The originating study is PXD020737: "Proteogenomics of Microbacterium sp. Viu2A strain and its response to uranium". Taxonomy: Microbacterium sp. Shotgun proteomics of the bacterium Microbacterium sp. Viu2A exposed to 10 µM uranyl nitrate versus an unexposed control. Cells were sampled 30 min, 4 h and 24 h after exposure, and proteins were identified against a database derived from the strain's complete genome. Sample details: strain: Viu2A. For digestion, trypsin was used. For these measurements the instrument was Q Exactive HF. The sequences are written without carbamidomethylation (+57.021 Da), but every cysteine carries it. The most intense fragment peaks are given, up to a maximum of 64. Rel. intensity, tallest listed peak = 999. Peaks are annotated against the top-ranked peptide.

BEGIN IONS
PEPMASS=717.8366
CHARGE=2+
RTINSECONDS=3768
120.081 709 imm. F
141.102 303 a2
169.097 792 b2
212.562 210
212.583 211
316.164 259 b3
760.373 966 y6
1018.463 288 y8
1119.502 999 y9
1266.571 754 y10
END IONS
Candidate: APFTEEPTNWSR
Reliability: highly likely, 90%
Mass error: +0.8 ppm; Cleavages seen: 4 of 11